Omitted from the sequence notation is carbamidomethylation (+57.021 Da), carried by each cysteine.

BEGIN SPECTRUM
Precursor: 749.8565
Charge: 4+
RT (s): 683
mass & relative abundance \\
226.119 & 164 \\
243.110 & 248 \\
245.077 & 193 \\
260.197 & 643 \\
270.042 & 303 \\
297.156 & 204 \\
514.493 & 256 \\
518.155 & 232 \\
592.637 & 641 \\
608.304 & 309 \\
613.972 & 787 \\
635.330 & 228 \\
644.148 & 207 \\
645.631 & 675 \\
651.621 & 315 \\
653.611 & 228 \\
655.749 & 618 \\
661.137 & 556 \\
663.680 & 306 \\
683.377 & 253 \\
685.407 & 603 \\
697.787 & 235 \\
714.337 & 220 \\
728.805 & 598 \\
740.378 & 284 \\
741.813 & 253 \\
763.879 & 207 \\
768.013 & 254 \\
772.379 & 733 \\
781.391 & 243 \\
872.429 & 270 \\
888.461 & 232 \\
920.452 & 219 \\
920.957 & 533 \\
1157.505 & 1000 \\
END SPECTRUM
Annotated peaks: b10 1157.51 | y18³⁺ 613.97 | y14²⁺ 772.38 | y14-CH4SO²⁺ 740.38 | b6 683.38 | y18-CH4SO²⁺ 888.46 | y18²⁺ 920.45 | y14-NH3²⁺ 763.88 | PGAA internal 297.16 | b4-H2O²⁺ 226.12
Top candidate: KPDQTLDEDDPGAAPLKGSGTHM[+15.9949]NDKDK
Confidence: low, 60%
Close rivals: none in contention

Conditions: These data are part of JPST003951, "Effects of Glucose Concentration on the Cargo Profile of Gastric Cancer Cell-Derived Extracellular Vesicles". The sample was obtained from Mus musculus. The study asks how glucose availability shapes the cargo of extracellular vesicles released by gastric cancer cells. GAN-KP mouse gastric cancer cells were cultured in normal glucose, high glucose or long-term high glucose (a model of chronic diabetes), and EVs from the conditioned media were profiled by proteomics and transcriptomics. Sample conditions: strain: GAN-KP gastric cancer cells; material: extracellular vesicles from conditioned medium. Enzymatic digestion was performed using trypsin. The peptides were measured on Q Exactive.